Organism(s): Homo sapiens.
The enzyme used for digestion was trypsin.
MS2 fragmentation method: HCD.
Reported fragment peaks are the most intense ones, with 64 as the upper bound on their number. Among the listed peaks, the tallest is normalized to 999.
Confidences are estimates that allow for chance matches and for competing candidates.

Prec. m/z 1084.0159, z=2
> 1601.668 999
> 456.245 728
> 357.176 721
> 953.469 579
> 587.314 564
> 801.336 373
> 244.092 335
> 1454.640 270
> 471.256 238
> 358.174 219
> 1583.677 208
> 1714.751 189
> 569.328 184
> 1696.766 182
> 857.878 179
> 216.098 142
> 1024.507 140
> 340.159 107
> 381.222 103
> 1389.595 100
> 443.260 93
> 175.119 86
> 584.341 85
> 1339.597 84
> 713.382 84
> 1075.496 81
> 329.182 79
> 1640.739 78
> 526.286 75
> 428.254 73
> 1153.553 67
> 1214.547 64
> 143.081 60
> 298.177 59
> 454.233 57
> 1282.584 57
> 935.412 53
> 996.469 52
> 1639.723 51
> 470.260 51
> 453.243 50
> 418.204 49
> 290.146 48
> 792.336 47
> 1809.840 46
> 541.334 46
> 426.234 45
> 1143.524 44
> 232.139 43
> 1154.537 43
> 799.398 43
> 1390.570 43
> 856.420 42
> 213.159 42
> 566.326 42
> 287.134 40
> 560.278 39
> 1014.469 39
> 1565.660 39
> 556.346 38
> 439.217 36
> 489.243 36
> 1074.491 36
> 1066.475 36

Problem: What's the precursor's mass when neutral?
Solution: 2166.017 Da. Working: subtract the proton mass 1.00728 from the m/z, then multiply by 2.

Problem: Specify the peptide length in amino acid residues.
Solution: 21 residues.

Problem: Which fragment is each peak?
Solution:
| m/z | ion |
|---|---|
| 175.119 | y1+ |
| 290.146 | y2+ |
| 587.314 | y5+ |
| 799.398 | y7+ |
| 856.420 | y8+ |
| 953.469 | y9+ |
| 1024.507 | y10+ |
| 1153.553 | y11+ |
| 1282.584 | y12+ |
| 1339.597 | y13+ |
| 1454.640 | y14+ |
| 1583.677 | y15+ |
| 792.336 | y15++ |
| 1696.766 | y16+ |
| 1809.840 | y17+ |
| 143.081 | b2+ |
| 358.174 | b4+ |
| 471.256 | b5+ |
| 584.341 | b6+ |
| 713.382 | b7+ |
| 1014.469 | b10+ |
| 1143.524 | b11+ |
| 1214.547 | b12+ |
| 1565.660 | y15-H2O+ |
| 340.159 | b4-H2O+ |
| 453.243 | b5-H2O+ |
| 454.233 | b5-NH3+ |
| 566.326 | b6-H2O+ |
| 996.469 | b10-H2O+ |
| 443.260 | a5+ |
| 556.346 | a6+ |
| 1075.496 | precursor-NH3++ |
| 216.098 | int. SQ |
| 287.134 | int. ASQ |
| 298.177 | int. PSL |
| 329.182 | int. SQI |

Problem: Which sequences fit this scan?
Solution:
1. AASQILEN[+0.9840]GEEAPGPDPSLDR | 99%

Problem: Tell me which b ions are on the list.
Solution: b2, b4, b5, b6, b7, b10, b11 and b12.